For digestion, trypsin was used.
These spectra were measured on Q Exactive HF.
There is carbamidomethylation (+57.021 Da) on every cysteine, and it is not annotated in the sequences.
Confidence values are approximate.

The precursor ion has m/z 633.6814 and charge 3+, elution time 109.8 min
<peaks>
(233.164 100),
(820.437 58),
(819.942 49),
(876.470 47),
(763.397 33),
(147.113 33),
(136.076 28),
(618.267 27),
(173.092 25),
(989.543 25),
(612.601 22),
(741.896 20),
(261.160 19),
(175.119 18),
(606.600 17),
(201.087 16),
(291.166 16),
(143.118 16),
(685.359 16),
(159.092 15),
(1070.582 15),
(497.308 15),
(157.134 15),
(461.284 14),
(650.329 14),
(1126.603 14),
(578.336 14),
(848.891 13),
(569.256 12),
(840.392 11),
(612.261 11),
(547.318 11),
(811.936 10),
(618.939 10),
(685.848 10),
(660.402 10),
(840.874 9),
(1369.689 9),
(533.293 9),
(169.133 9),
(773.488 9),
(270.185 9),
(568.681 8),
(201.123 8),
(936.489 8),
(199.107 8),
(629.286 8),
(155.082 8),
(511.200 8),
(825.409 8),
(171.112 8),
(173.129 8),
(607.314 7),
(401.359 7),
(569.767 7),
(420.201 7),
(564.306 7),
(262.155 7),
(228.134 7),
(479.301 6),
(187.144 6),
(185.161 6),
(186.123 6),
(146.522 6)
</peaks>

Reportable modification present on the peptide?
No, none to report.

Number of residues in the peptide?
The peptide is 17 residues long.

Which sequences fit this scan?
  FIGVLNEHILTELEGSK (very strong)

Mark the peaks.
233.164	a2
820.437	y15 2+ iso1
819.942	y15 2+
876.470	y8
763.397	y7
147.113	y1
989.543	y9
741.896	y13 2+
261.160	b2
291.166	y3
685.359	y12 2+
1126.603	y10
1369.689	y12
533.293	y5
420.201	y4

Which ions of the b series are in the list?
b2.

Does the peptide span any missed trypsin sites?
None present.

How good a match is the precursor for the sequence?
The error is +3.9 ppm, given a calculated m/z of 633.6789.